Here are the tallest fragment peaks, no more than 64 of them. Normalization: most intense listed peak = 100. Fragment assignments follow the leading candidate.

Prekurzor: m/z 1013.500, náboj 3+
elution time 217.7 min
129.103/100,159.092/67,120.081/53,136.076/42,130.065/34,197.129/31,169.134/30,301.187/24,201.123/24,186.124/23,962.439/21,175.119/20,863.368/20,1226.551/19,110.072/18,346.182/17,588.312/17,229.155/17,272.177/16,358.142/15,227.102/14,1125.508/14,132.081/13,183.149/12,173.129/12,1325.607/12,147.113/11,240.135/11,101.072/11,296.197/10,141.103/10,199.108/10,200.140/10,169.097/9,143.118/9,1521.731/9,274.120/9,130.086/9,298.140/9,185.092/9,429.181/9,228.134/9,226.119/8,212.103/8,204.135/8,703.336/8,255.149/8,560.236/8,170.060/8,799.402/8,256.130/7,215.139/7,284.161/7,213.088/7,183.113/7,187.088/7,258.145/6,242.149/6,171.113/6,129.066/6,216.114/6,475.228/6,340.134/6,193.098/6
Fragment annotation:
120.08 imm. F
136.08 imm. Y
159.09 imm. W
175.12 y(1)
272.18 a(2)
284.16 int. SPV
296.20 int. PVV
298.14 int. PEA
346.18 y(3)
475.23 y(4)
560.24 int. PEAFD
588.31 y(5)
703.34 y(6)
863.37 y(7)
962.44 y(8)
1125.51 y(9)
1226.55 y(10)
1325.61 y(11)
1521.73 y(13)
What it could be: {"WLKKEPEAFDWSPVVTYVC[+57.0215]DLEGNR": 0.90}
Molecular formula: C139H204N34O41S
Monoisotopic mass: 3037.4644 Da
Intensity explained: 38%
Protein match: Nicotinamide N-methyltransferase (NNMT, P40261)
Position in protein: 97-121
Species: Homo sapiens
Neutral mass: 3037.478 Da
Order not shown by the fragments: W1-S12, P13-V14, G23-N24

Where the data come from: Sample species: Homo sapiens. The sample: strain: HUVEC (primary human umbilical vein endothelial cells); material: endothelial cells; extract: cytoplasmic protein fraction; treatment: untreated control; method: Q Exactive, data-dependent acquisition, label-free. Proteolytic enzyme: trypsin. Acquired with HCD fragmentation.